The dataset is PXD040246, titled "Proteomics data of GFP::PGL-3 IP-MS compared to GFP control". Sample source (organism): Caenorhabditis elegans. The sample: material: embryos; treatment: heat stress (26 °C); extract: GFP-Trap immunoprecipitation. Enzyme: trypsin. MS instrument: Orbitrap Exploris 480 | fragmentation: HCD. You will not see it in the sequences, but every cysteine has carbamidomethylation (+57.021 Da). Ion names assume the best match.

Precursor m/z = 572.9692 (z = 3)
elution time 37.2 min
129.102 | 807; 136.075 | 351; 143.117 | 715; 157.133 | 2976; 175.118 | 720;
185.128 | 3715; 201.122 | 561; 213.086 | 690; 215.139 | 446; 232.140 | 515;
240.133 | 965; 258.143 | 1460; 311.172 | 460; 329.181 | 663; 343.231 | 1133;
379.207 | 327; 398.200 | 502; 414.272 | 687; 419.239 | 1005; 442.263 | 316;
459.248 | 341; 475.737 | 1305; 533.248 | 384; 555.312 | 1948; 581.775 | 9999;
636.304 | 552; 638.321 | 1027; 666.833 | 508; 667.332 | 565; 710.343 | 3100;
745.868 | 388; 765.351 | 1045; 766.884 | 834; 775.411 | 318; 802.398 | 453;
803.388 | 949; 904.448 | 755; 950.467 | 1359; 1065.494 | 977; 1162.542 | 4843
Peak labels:
- 175.118: y1
- 232.140: y2
- 379.207: y3
- 636.304: y5
- 765.351: y6
- 950.467: y8
- 475.737: y8++
- 1065.494: y9
- 533.248: y9++
- 1162.542: y10
- 581.775: y10++
- 638.321: y11++
- 666.833: y12++
- 710.343: y13++
- 766.884: y14++
- 802.398: y15++
- 185.128: b2
- 442.263: b5
- 157.133: a2
- 414.272: a5
- 201.122: IS internal
- 213.086: PD internal
- 240.133: KE-H2O internal
- 258.143: KE internal
- 329.181: AISG internal
- 398.200: PDGK internal
- 667.332: y12++ 13C
Shortlist:
- LAISGIPDGKEEQFGR - very strong
Elemental formula: C75H121N21O25 | Calculated monoisotopic mass: 1715.8842 Da | Share of listed intensity explained: 81% | Bond coverage: 13 of 15 | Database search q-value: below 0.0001 | Observed mass: 1715.886 Da